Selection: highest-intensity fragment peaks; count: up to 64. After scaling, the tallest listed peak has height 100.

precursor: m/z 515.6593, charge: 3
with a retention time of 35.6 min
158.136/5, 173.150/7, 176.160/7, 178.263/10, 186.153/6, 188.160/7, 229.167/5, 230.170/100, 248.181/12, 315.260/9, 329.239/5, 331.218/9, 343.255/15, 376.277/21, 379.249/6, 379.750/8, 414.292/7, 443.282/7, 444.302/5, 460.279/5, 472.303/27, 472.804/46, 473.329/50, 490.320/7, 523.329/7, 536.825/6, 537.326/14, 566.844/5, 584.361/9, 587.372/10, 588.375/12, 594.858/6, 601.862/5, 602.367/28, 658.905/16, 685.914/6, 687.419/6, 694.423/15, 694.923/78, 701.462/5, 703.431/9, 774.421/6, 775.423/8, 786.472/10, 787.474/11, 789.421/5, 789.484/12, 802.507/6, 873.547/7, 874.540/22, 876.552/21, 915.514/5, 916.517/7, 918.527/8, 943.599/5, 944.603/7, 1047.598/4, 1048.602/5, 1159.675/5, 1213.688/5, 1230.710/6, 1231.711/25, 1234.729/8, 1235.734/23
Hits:
1. (+229.16)-LAK(+229.16)GDEPK(+229.16)	0.99
Modified residues: a TMT 6/10/11-plex tag on the N-terminus, a TMT 6/10/11-plex tag on K3 and a TMT 6/10/11-plex tag on K8
Molecular formula: C61[13C]12H124N13[15N]3O19
Calculated mass: 1543.9542 Da
Precursor mass error: +1.2 ppm
Intensity explained: 34%
Bond coverage: 6 of 7
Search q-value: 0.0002
Protein match: Histone H1.0 (LOC100752547, G3I501)
Position in protein: 95-102
Organism: Cricetulus griseus
Measured neutral mass: 1543.956 Da
Order taken from the database: G4-D5
Fragment assignments: whole tag = 230.170, y2 = 473.329, y3 = 602.367, b5++ = 472.303, y1 = 376.277, b1 = 343.255, a1 = 315.260, y3-H2O = 584.361, b2 = 414.292, b6++ = 536.825, y5 = 774.421, y7++ = 601.862, b5 = 943.599

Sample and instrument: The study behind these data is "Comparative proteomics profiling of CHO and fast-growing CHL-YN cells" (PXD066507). Sample: Cricetulus griseus. Digestion enzyme: trypsin. Instrument used: Orbitrap Fusion Lumos. Fragmentation used: HCD.